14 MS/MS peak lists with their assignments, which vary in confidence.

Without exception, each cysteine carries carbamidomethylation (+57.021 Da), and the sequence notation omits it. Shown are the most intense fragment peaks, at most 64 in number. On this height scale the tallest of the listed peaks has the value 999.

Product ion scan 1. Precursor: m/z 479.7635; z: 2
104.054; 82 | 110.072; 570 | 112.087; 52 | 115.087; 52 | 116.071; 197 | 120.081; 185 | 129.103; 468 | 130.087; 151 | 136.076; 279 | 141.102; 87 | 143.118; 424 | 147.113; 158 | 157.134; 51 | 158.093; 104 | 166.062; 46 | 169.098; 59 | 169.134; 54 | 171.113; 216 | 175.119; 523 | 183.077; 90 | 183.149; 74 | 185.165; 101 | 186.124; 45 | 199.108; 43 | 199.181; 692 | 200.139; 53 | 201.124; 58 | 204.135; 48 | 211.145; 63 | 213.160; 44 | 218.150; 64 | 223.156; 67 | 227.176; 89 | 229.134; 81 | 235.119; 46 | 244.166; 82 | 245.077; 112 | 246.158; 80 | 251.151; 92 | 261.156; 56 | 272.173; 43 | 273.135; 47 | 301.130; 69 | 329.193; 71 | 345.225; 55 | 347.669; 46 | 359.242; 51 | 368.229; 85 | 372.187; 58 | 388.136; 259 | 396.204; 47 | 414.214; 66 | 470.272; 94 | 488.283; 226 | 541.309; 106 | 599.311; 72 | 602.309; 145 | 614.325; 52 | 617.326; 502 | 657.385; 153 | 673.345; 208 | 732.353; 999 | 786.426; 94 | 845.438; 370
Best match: ILDEE[Methyl]VAR
Probability correct: 90%
Chemical formula: C41H71N11O15 | Intensity explained: 51% | Bond coverage: 7 of 7 | Neutral mass: 957.512 Da | Residues whose order the peaks leave open: none
Matched peaks:
y6 732.353
a2 199.181
y1 175.119
y5 617.326
internal-VA-CO 143.118
y7 845.438
internal-DEE[Methyl] 388.136
y4 488.283
internal-VA 171.113
internal-DE 245.077
y1-NH3 158.093
y4-H2O 470.272
b2 227.176
y2 246.158
y5-H2O 599.311
y7-H2O++ 414.214
y3 345.225
Imm-R-NH3 112.087

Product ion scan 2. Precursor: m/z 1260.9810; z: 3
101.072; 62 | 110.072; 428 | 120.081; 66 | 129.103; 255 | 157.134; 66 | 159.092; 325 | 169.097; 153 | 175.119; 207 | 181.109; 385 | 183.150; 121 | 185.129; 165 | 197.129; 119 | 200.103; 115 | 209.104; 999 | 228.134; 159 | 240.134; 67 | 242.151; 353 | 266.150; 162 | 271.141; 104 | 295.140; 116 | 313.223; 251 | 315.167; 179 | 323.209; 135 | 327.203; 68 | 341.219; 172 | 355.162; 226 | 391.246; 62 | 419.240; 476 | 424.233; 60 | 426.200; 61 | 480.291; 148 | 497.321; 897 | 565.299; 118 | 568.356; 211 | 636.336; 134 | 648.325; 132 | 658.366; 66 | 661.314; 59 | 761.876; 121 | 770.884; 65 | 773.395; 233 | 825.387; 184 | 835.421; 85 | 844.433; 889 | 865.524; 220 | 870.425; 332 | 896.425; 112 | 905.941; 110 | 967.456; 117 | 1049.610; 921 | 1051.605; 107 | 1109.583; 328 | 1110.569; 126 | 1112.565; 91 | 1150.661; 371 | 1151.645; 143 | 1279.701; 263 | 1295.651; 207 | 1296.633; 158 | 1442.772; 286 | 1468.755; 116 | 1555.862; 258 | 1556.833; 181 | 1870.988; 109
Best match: HAPLPAADAPPAWSSAQAAVSN[Deamidated]ILYETPSPSLAPPKR selected as M+1
Probability correct: 85%
Other candidates: HAPLPAADAPPAWSSAQAAVSNILYETPSPSLAPPKR selected as M+2, probability 5%
The extra dalton could be deamidation or an isotope peak.
Chemical formula: C171H263N45O52 | Intensity explained: 79% | Bond coverage: 21 of 36 | Neutral mass: 3779.921 Da (M+1 peak) | Residues whose order the peaks leave open: H1-A2, P3-L4, P5-A7, P10-A12, S14-A16, Q17-A18, S21-I23, P28-S29, P30-S31, P34-K36
Matched peaks (first sequence):
b2 209.104
y10 1049.610
y4 497.321
b9 844.433
b4 419.240
Imm-H 110.072
a2 181.109
y11 1150.661
internal-AAV 242.151
b18++ 870.425
b12 1109.583
Imm-W 159.092
y13 1442.772
y12 1279.701
y14 1555.862
b8 773.395
internal-PAAD 355.162
y8 865.524
y5 568.356
b13 1295.651
y1 175.119
y6++ 341.219
internal-LA 185.129
internal-APP 266.150
internal-AP 169.097
y4-NH3 480.291
internal-PPK 323.209
b13++ 648.325
b16-H2O++ 761.876
internal-PLPAAD 565.299
y28++ 1468.755
internal-AQ 200.103
b19++ 905.941
y17 1870.988
internal-AQA 271.141
internal-PAA 240.134
internal-LA-CO 157.134
b7 658.366
b16++ 770.884
Imm-Q 101.072
a4 391.246
internal-PAADA 426.200

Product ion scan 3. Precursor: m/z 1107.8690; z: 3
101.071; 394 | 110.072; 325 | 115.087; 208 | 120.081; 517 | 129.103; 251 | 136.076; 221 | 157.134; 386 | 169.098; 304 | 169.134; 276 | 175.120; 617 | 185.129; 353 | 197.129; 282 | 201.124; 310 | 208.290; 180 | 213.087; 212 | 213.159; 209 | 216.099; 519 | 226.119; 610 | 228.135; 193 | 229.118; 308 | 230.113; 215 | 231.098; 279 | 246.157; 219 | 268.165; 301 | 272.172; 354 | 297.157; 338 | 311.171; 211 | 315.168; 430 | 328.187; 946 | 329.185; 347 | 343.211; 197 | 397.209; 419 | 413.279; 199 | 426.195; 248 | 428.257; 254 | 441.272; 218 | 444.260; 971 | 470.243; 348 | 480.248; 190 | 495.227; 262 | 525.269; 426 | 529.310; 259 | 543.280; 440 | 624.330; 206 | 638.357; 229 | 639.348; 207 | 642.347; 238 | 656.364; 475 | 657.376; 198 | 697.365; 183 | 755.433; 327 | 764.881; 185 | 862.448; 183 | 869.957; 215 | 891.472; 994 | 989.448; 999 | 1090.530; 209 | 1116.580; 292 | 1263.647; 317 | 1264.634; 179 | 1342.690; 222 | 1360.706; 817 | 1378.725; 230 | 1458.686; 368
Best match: ALTETQSSLLGGENT[Phospho]PLHQGVGSTGFESVAPR selected as M+1
Probability correct: 35%
Other candidates: ALTETQSS[Phospho]LLGGENTPLHQGVGSTGFESVAPR selected as M+1, probability 25%; ALTETQS[Phospho]SLLGGENTPLHQGVGSTGFESVAPR selected as M+1, probability 15%; ALT[Phospho]ETQSSLLGGENTPLHQGVGSTGFESVAPR selected as M+1, probability 10%
These differ only in where the modification sits.
Neutral mass: 3320.585 Da (M+1 peak)
Matched peaks (first sequence):
y1 175.120
Imm-F 120.081
b4-H2O 397.209
Imm-Q 101.071
a2 157.134
y2 272.172
b2 185.129
Imm-H 110.072
y13 1263.647
b3-H2O 268.165
y5 529.310
y17++ 869.957
y11-NH3 1090.530
y3 343.211
internal-LGG 228.135
y15++ 764.881
y8 862.448

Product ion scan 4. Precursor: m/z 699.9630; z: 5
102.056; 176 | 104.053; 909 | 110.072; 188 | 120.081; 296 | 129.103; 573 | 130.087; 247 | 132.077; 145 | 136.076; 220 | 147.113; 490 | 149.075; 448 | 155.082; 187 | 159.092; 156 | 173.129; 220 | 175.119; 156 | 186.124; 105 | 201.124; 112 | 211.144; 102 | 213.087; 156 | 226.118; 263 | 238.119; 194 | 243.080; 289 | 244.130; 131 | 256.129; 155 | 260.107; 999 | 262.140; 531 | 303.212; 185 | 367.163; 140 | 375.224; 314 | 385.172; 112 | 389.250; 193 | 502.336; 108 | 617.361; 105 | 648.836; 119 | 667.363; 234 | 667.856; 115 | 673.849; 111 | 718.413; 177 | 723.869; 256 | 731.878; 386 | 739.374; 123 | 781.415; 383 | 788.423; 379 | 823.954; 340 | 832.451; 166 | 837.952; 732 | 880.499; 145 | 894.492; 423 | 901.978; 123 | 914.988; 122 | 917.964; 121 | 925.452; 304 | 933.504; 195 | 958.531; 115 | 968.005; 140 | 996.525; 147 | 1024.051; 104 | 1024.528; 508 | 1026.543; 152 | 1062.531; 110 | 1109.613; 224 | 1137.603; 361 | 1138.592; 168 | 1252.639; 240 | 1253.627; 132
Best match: MQIPIRPALMDRPADEVLPGTEETNTDINKK selected as M+3
Probability correct: 90%
Chemical formula: C149H250N42O50S2 | Intensity explained: 36% | Bond coverage: 11 of 30 | Neutral mass: 3494.779 Da (M+3 peak) | Residues whose order the peaks leave open: M1-Q2, I3-E16, V17-L18, P19-E22, N29-K30
Matched peaks:
b2 260.107
Imm-M 104.053
y1-H2O 129.103
y1 147.113
b2-NH3 243.080
y13++ 723.869
y1-NH3 130.087
y8 933.504
internal-PGT-H2O 238.119
y3 389.250
y6 718.413
Imm-E 102.056
y7 832.451
internal-PGT 256.129
b16++ 917.964
internal-PGTE 385.172
y9 1062.531
y4 502.336
y5 617.361
b18++ 1024.051

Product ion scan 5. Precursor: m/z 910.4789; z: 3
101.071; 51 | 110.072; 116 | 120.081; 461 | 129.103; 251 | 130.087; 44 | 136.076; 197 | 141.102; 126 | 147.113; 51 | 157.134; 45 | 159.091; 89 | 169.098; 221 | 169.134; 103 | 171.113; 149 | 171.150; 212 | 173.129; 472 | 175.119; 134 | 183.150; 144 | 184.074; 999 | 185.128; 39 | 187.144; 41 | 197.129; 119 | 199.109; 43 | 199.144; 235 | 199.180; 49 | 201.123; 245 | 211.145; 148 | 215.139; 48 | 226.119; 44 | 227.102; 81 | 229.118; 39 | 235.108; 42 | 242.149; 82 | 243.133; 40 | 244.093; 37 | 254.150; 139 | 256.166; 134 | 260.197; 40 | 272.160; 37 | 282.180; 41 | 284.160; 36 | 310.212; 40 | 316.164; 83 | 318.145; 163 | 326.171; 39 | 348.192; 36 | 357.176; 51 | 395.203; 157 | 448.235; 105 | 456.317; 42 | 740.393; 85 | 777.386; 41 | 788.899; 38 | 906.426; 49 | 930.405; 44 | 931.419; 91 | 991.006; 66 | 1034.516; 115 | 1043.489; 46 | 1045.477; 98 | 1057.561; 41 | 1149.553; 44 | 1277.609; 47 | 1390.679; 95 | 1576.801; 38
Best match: TVFSTLVGFSISVIQDKELTDLCR selected as M+1
Probability correct: 99%
Chemical formula: C121H198N30O39S | Intensity explained: 29% | Bond coverage: 12 of 23 | Neutral mass: 2728.415 Da (M+1 peak) | Residues whose order the peaks leave open: T1-V2, S4-V7, G8-I11, S12-V13, L19-D21, L22-C23
Matched peaks:
a2 173.129
Imm-F 120.081
b2 201.123
y1 175.119
y8 1034.516
y3 448.235
y11 1390.679
y17++ 991.006
Imm-Q 101.071
internal-IQD 357.176
y7 906.426
y10 1277.609
y9 1149.553
y6 777.386
y13++ 788.899
y13 1576.801
b3 348.192

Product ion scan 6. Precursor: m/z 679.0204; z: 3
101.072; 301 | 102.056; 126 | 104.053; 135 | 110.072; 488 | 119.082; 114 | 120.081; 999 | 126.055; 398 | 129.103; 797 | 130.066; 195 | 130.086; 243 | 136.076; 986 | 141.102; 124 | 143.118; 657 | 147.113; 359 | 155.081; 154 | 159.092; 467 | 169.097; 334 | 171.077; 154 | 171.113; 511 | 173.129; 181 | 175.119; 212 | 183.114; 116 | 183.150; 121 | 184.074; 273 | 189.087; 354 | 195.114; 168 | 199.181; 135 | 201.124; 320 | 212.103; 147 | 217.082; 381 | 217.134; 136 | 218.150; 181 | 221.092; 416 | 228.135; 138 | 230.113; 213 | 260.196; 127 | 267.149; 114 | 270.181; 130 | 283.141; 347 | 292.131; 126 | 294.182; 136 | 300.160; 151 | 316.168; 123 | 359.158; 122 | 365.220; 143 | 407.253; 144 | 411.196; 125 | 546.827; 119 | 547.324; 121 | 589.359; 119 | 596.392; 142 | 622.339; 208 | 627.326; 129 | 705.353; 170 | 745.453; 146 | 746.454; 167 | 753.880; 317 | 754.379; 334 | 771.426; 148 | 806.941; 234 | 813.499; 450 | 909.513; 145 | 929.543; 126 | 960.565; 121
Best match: YGLPPPPNFDKWWAFAK selected as M+1
Probability correct: 80%
Neutral mass: 2034.039 Da (M+1 peak)
Matched peaks:
Imm-F 120.081
Imm-Y 136.076
y1-H2O 129.103
Imm-W 159.092
b2 221.092
y1 147.113
y12++ isotope 754.379
y2-NH3 201.124
y12++ 753.880
y1-NH3 130.086
y5 622.339
y2 218.150
y11++ 705.353
y3 365.220
b3-H2O 316.168
y3++ 183.114

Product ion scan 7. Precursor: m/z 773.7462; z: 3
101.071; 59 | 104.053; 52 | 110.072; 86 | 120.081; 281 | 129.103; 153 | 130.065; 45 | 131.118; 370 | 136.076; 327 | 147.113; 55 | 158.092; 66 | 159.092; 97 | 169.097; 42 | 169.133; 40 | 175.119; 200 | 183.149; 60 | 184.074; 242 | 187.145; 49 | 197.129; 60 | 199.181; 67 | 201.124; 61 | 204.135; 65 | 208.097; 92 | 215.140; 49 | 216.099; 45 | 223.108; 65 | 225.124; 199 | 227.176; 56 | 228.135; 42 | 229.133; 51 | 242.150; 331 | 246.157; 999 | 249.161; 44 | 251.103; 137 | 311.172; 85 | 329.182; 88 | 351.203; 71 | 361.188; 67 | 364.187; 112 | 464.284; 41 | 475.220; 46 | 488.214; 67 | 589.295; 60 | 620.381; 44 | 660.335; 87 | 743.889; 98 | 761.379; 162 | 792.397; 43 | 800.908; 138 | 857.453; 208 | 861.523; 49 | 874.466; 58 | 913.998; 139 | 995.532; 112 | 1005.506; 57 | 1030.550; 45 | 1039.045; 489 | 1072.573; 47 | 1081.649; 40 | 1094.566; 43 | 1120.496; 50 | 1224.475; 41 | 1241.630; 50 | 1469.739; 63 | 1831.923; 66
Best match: LQSYLINPIRDMITAVEDAR selected as M+1
Probability correct: 99%
Chemical formula: C101H168N28O32S | Intensity explained: 69% | Bond coverage: 14 of 19 | Neutral mass: 2318.217 Da (M+1 peak) | Residues whose order the peaks leave open: L1-Q2, P8-D11, V16-E17
Matched peaks:
y2 246.157
y18++ 1039.045
b2 242.150
Imm-Y 136.076
y15++ 857.453
y1 175.119
b2-NH3 225.124
y7 761.379
y16++ 913.998
y14++ 800.908
internal-SY 251.103
internal-SYL 364.187
y17++ 995.532
y13++ 743.889
b3 329.182
y6 660.335
b3-H2O 311.172
y3 361.188
internal-LI-CO 199.181
y1-NH3 158.092
internal-SY-CO 223.108
y13-NH3 1469.739
internal-IT-H2O 197.129
y5 589.295
Imm-Q 101.071
y8 874.466
y9 1005.506
internal-LI 227.176
Imm-M 104.053
y2-NH3 229.133
internal-IT-CO 187.145
internal-IT 215.140
b19++ 1072.573
b4-NH3 475.220
internal-QS 216.099
y19-NH3++ 1094.566
y14-NH3++ 792.397
internal-IN 228.135

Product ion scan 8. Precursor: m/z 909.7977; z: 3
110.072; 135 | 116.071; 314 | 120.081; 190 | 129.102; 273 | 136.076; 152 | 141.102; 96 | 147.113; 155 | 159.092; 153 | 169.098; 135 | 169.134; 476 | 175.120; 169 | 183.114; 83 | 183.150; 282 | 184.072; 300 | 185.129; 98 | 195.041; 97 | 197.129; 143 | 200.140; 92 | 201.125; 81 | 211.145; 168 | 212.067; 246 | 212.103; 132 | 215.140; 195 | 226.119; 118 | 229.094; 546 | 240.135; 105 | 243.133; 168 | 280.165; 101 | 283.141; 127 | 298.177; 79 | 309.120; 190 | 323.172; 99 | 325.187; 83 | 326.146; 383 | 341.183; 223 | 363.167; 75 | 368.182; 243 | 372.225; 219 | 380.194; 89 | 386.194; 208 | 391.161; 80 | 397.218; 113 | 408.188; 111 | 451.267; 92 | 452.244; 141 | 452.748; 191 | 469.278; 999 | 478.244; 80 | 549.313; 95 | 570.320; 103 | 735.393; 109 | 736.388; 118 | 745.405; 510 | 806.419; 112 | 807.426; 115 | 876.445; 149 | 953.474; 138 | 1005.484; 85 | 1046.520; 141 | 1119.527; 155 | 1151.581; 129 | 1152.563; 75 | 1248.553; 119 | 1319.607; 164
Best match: NNPVPISVSVDTWDRDVVYTPPQK selected as M+1
Probability correct: 90%
Chemical formula: C122H188N32O39 | Intensity explained: 39% | Bond coverage: 9 of 23 | Neutral mass: 2726.371 Da (M+1 peak) | Residues whose order the peaks leave open: P5-I6, S7-V8, S9-Y19, P22-Q23
Matched peaks:
y4 469.278
b2 229.094
b3 326.146
y1-H2O 129.102
b2-NH3 212.067
y3 372.225
b3-NH3 309.120
y1 147.113
Imm-W 159.092
Imm-Y 136.076
y18++ 1046.520
y4-NH3 452.244
y16++ 953.474
y20++ 1151.581
b4-NH3 408.188
y5 570.320
internal-PIS-H2O 280.165
internal-PPQ 323.172
y4-H2O 451.267
internal-PIS 298.177

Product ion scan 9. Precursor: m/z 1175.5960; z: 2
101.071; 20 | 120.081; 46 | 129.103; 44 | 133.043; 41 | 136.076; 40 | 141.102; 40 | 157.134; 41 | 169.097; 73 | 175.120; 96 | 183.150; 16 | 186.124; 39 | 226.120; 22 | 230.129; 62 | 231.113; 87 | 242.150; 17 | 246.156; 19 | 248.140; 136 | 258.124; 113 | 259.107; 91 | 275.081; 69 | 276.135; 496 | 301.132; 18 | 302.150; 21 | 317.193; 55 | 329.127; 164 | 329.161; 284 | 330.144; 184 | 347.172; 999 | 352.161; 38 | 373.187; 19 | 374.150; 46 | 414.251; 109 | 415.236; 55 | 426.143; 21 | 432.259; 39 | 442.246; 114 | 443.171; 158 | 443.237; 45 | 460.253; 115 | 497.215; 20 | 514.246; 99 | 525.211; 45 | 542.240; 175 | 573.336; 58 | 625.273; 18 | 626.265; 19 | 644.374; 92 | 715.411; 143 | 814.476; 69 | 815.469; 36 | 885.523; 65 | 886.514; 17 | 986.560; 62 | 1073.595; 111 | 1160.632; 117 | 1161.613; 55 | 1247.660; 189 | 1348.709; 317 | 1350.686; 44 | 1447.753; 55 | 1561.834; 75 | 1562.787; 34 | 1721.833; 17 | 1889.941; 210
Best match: no confident match
Neutral mass: 2349.177 Da

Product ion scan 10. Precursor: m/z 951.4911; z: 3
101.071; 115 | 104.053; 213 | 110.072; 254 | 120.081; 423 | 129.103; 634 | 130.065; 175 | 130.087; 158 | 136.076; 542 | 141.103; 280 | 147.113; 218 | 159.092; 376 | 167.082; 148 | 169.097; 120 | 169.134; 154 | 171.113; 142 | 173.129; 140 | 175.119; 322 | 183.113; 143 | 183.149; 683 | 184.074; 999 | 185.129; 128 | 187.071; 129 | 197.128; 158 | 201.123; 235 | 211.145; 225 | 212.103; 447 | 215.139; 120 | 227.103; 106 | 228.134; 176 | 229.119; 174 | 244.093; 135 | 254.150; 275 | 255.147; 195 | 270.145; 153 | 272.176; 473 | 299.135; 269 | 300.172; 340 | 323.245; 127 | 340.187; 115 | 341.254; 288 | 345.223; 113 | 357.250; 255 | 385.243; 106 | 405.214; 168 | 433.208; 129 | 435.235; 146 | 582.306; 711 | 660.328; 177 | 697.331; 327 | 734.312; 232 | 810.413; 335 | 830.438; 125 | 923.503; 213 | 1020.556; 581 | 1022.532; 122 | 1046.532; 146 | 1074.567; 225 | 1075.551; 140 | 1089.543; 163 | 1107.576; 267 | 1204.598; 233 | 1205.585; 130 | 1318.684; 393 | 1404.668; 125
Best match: KIVPTAYWDLMTNPNSPIIDFYPR selected as M+1
Probability correct: 90%
Other candidates: KIVPTAYWDLMTN[Deamidated]PNSPIIDFYPR, probability 5%
The extra dalton could be deamidation or an isotope peak.
Chemical formula: C134H199N31O36S | Intensity explained: 53% | Bond coverage: 12 of 23 | Neutral mass: 2851.451 Da (M+1 peak) | Residues whose order the peaks leave open: K1-V3, P4-D9, L10-M11, T12-N15
Matched peaks (first sequence):
y4 582.306
y8 1020.556
Imm-Y 136.076
y2 272.176
internal-NP 212.103
Imm-F 120.081
b11 1318.684
Imm-W 159.092
y6 810.413
y5 697.331
y1 175.119
b3 341.254
internal-PNS 299.135
y9 1107.576
internal-DL-CO 201.123
y10-NH3 1204.598
internal-PTAYWD 734.312
b9 1074.567
b4-NH3++ 211.145
Imm-M 104.053
y7 923.503
y2-NH3 255.147
internal-DL 229.119
internal-VP 197.128
internal-VP-CO 169.134
internal-PTA 270.145
y3 435.235
internal-PTAY 433.208
b3-H2O 323.245

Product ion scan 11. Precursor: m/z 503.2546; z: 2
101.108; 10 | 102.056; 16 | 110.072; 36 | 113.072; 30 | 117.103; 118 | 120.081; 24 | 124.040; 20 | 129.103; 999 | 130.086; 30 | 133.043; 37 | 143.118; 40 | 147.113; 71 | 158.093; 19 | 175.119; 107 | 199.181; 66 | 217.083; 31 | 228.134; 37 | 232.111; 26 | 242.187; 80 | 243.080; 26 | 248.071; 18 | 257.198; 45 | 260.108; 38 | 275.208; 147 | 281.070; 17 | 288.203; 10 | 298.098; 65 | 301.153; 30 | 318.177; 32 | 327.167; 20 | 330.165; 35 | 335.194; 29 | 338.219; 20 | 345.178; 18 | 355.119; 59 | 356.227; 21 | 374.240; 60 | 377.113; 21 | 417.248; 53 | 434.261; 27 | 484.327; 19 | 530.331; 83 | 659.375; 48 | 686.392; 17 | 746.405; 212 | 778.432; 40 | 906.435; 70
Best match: VCSELVE[Methyl]R
Probability correct: 90%
Chemical formula: C41H72N12O15S | Intensity explained: 27% | Bond coverage: 7 of 7 | Neutral mass: 1004.495 Da | Residues whose order the peaks leave open: none
Matched peaks:
y6 746.405
y1 175.119
y4 530.331
y7 906.435
y3 417.248
y5 659.375
b2 260.108
Imm-C(cam) 133.043
internal-SEL 330.165
y2 318.177
y2-NH3 301.153
a2 232.111
internal-CSE 377.113
y1-NH3 158.093
Imm-E 102.056

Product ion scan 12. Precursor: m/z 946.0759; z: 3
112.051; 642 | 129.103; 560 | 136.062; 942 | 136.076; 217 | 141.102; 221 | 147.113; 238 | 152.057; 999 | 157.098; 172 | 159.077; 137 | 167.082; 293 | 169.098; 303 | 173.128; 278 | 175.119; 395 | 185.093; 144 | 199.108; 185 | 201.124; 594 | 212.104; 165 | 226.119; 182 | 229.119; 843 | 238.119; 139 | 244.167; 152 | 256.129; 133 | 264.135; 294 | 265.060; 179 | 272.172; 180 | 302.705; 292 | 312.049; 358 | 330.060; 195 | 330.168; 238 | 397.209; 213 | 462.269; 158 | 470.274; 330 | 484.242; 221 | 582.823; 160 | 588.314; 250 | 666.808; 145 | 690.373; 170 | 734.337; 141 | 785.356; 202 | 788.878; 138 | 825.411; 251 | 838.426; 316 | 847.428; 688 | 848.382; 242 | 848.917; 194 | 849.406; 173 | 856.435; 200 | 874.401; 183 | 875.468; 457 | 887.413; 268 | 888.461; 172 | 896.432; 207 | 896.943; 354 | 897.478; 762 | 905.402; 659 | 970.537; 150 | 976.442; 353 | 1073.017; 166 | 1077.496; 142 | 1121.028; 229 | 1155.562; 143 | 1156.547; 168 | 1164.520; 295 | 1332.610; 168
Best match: VETPS[Phospho]PSISRTST[Phospho]PASTAGGGSYSSYK selected as M+1
Probability correct: 20%
Other candidates: VETPS[Phospho]PS[Phospho]ISRTSTPASTAGGGSYSSYK selected as M+1, probability 15%; VETPS[Phospho]PSIS[Phospho]RTSTPASTAGGGSYSSYK selected as M+1, probability 10%; VETPS[Phospho]PSISRTS[Phospho]TPASTAGGGSYSSYK selected as M+1, probability 10%
These differ only in where the modification sits.
Neutral mass: 2835.206 Da (M+1 peak)
Matched peaks (first sequence):
b2 229.119
y9 905.402
a2 201.124
y1-H2O 129.103
y10 976.442
y12 1164.520
y8 848.382
y1 147.113
b3 330.168
y4 484.242
Imm-Y 136.076
y3 397.209
y3++ 199.108
y14 1332.610
y14++ 666.808
y11 1077.496
y6 734.337
internal-PAS-H2O 238.119
internal-PAS 256.129

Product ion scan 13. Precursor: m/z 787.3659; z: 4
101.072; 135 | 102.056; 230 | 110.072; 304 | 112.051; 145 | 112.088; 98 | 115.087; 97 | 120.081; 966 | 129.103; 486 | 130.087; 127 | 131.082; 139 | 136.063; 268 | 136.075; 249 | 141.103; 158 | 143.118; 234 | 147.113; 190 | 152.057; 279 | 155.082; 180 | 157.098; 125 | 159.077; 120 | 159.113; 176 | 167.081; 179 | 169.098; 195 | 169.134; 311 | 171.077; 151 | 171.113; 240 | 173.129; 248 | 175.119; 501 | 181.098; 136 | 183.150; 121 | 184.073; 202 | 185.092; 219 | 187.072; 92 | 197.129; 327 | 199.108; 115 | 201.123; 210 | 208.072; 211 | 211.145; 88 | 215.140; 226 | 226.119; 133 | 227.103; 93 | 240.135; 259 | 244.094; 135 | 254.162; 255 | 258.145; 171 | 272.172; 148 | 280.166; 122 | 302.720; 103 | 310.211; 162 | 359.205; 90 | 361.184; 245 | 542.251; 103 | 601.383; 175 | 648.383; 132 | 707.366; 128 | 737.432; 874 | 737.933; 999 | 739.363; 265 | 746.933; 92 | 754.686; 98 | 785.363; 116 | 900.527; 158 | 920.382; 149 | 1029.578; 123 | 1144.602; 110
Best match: SAT[Phospho]RTNGDSTESSSLPSLEDEGEIGQLRK selected as M+2
Probability correct: 20%
Other candidates: SATRT[Phospho]NGDSTESSSLPSLEDEGEIGQLRK selected as M+2, probability 20%; S[Phospho]ATRTNGDSTESSSLPSLEDEGEIGQLRK selected as M+2, probability 15%; SATRTNGDS[Phospho]TESSSLPSLEDEGEIGQLRK selected as M+2, probability 10%
These differ only in where the modification sits.
Neutral mass: 3145.434 Da (M+2 peak)
Matched peaks (first sequence):
y1-H2O 129.103
Imm-E 102.056
y1 147.113
y5 601.383
y8 900.527
a2 131.082
Imm-Q 101.072
y1-NH3 130.087
y9 1029.578
b2 159.077
b8-H3PO4 785.363
y10 1144.602
Imm-R-NH3 112.088

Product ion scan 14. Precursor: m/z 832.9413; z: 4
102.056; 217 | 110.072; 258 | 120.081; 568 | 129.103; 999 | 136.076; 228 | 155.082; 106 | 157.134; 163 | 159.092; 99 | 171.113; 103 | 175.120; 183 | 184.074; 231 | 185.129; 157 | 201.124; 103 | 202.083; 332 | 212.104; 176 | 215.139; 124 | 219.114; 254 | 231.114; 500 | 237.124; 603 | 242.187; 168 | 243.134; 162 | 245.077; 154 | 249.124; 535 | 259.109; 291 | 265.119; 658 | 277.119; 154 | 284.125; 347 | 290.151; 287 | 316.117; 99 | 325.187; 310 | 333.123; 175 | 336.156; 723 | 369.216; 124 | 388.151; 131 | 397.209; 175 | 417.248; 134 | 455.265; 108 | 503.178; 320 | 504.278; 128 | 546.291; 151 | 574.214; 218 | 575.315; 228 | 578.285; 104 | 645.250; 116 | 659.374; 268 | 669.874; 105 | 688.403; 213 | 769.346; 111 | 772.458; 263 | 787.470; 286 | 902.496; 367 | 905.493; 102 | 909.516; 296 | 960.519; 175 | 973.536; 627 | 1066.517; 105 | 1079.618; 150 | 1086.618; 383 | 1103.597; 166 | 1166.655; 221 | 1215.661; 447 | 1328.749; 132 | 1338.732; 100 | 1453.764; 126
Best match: EFEDAAFALKPGEISGIVDTASGLHLIERLE selected as M+1
Probability correct: 90%
Chemical formula: C149H235N37O49 | Intensity explained: 42% | Bond coverage: 12 of 30 | Neutral mass: 3327.736 Da (M+1 peak) | Residues whose order the peaks leave open: E1-F2, E3-K10, P11-I14, S15-V18, T20-A21, G23-L24, R29-E31
Matched peaks:
Imm-F 120.081
a2 249.124
y23-NH3++ 1215.661
internal-PGE 284.125
b4-H2O 503.178
y7 909.516
b2-H2O 259.109
internal-AAF 290.151
y5 659.374
y6 772.458
Imm-H 110.072
y10-NH3++ 575.315
y10 1166.655
b5-H2O 574.214
a1 102.056
internal-PGEI 397.209
y21++ 1103.597
y2-H2O 243.134
b2 277.119
y4 546.291
y9 1079.618
y3 417.248
b3-H2O 388.151
y13 1453.764
b6-H2O 645.250
y7++ 455.265
y12++ 669.874
y17++ 905.493
y12 1338.732
internal-EDA 316.117

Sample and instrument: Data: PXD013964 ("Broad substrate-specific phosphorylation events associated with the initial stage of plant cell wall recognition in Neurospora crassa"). Sample species: Neurospora crassa. Protein digestion was performed with trypsin. Spectra were acquired on Q Exactive.